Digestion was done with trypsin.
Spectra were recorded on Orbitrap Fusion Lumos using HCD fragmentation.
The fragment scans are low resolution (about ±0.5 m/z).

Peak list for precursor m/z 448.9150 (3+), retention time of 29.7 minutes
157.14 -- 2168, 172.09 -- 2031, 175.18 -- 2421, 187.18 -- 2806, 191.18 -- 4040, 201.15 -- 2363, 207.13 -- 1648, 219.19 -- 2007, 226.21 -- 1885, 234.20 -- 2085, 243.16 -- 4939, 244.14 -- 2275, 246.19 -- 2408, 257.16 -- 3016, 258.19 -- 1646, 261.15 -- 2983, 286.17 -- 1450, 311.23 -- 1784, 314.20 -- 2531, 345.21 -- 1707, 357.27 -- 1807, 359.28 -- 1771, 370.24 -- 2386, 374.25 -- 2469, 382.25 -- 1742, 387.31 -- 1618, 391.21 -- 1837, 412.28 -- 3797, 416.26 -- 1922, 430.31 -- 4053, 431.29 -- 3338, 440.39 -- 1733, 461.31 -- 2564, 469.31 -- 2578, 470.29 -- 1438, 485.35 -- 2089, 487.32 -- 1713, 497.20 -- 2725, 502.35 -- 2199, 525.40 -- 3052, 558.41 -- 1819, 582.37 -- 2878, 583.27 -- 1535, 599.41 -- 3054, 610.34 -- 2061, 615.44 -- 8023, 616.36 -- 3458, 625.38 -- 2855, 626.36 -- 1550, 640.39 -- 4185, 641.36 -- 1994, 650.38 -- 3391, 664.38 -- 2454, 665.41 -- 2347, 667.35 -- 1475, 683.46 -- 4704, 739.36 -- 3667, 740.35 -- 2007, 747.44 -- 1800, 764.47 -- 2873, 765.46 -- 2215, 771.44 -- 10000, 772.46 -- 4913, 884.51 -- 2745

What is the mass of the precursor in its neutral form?
1343.723 Da = 3 × (m/z − 1.00728).

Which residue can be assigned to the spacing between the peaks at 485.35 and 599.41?
Measured gap 114.06 versus residue mass 114.04: a match to asparagine (N).

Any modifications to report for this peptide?
The answer is no.

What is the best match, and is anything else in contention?
DKLQNMGAQLVK - confident, 99%

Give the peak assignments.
{"615.44": "y6 or y11++", "243.16": "b4++", "599.41": "b5", "469.31": "y4-H2O", "246.19": "y2", "485.35": "b4", "226.21": "b2-H2O", "558.41": "y5", "357.27": "b3", "359.28": "y3", "487.32": "y4"}

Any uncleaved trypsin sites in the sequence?
No cut occurred after K2, so the count is 1.

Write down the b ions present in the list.
b3, b4 and b5.

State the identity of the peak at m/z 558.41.
m/z 558.41: y5, the last 5 residues (AQLVK), charge 1+.